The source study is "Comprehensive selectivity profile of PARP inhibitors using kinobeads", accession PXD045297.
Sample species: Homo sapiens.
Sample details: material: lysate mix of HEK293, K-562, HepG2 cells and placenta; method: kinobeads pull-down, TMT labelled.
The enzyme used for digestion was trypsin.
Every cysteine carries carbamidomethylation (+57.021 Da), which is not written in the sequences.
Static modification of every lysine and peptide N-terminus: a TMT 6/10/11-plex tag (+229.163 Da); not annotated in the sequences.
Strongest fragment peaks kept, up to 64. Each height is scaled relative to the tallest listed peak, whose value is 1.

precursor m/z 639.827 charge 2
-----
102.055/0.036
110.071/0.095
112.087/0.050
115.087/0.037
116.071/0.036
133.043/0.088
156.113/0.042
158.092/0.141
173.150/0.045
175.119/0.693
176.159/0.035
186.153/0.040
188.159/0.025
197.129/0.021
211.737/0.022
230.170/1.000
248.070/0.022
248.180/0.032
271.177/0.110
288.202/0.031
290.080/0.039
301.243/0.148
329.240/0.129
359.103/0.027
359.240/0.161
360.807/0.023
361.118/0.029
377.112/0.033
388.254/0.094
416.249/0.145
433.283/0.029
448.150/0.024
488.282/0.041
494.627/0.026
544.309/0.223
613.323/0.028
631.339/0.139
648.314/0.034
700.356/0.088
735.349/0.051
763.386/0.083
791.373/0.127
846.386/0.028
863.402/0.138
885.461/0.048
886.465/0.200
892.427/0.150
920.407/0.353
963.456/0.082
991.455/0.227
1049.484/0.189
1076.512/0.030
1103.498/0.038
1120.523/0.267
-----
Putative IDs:
#1 WQSCEALR | confident, 99%
Chemical formula: C52[13C]4H88N15[15N]O16S
Monoisotopic mass: 1277.6389 Da
Share of listed intensity explained: 69%
Measured neutral mass: 1277.639 Da
Order not fixed by the main ion series: none
Fragment assignments:
-----
102.055/0.036 <imm. E>
110.071/0.095 <?>
112.087/0.050 <imm. R-NH3>
115.087/0.037 <?>
116.071/0.036 <?>
133.043/0.088 <imm. C(cam)>
156.113/0.042 <?>
158.092/0.141 <y1-NH3+>
173.150/0.045 <?>
175.119/0.693 <y1+>
176.159/0.035 <?>
186.153/0.040 <?>
188.159/0.025 <?>
197.129/0.021 <?>
211.737/0.022 <?>
230.170/1.000 <whole tag>
248.070/0.022 <int(SC)>
248.180/0.032 <?>
271.177/0.110 <y2-NH3+>
288.202/0.031 <y2+>
290.080/0.039 <int(CE)>
301.243/0.148 <?>
329.240/0.129 <?>
359.103/0.027 <int(SCE-H2O)>
359.240/0.161 <y3+>
360.807/0.023 <?>
361.118/0.029 <int(CEA)>
377.112/0.033 <int(SCE)>
388.254/0.094 <a1+>
416.249/0.145 <b1+>
433.283/0.029 <?>
448.150/0.024 <int(SCEA)>
488.282/0.041 <y4+>
494.627/0.026 <?>
544.309/0.223 <b2+>
613.323/0.028 <b3-H2O+>
631.339/0.139 <b3+>
648.314/0.034 <y5+>
700.356/0.088 <?>
735.349/0.051 <y6+>
763.386/0.083 <?>
791.373/0.127 <b4+>
846.386/0.028 <y7-NH3+>
863.402/0.138 <y7+>
885.461/0.048 <?>
886.465/0.200 <?>
892.427/0.150 <?>
920.407/0.353 <b5+>
963.456/0.082 <a6+>
991.455/0.227 <b6+>
1049.484/0.189 <?>
1076.512/0.030 <?>
1103.498/0.038 <?>
1120.523/0.267 <?>
-----